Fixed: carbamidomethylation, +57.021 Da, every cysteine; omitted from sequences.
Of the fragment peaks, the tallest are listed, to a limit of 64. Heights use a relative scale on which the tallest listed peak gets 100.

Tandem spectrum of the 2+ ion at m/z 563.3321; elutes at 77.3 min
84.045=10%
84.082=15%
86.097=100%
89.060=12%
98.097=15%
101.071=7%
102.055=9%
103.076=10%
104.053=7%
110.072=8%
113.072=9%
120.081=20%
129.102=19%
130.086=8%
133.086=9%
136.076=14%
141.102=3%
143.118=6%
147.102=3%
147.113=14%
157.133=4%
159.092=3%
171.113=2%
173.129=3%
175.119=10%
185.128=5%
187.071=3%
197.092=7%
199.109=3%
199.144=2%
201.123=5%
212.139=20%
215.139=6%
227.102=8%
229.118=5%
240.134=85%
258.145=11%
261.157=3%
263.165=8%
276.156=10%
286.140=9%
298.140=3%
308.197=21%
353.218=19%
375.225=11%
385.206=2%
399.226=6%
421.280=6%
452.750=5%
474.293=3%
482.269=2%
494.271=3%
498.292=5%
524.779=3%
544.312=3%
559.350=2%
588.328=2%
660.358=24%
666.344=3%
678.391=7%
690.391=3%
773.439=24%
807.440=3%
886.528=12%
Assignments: 147.113 [y1], 276.156 [y2], 375.225 [y3], 474.293 [y4], 660.358 [y6], 773.439 [y7], 886.528 [y8], 240.134 [b2], 353.218 [b3], 129.102 [y1-H2O], 130.086 [y1-NH3], 258.145 [y2-H2O], 98.097 [a1], 212.139 [a2], 143.118 [int(LG-CO)], 171.113 [int(LG)], 187.071 [int(GE)], 199.144 [int(VV)], 201.123 [int(EV-CO)], 229.118 [int(EV)], 286.140 [int(GEV)], 385.206 [int(GEVV)], 399.226 [int(LGEV)], 84.045 [E-H2O immonium], 84.082 [K-NH3 immonium], 86.097 [L/I immonium], 102.055 [E immonium]
Candidate sequences:
#1 [Delta:H(2)C(2)]-VNILGEVVEK, probable, 85%
#2 anything else, unlikely, 15%
Modified residues: an acetaldehyde adduct on the N-terminus
Error: +4.9 ppm
Intensity explained: 66%
Backbone bonds with an ion: 7 of 9
Measured neutral mass: 1124.650 Da

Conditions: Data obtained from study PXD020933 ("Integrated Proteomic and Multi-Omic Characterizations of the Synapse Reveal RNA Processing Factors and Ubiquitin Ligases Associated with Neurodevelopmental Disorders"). Species in the dataset: Homo sapiens and Mus musculus. The study maps the composition of the excitatory synapse by proteomics of postsynaptic density (PSD) preparations from human iPSC-derived induced neurons and third-trimester fetal human cortex. It also maps the interactors of the neurodevelopmental disorder proteins CUL3 and DDX3X by immunoprecipitation from adult mouse cortex, with IgG as control. Recorded for this sample: strain: hiPSC-derived induced neurons; material: induced neurons; time: 3 weeks; extract: postsynaptic density fraction. Cleavage enzyme: trypsin. Precursors were fragmented using HCD; instrument: Q Exactive.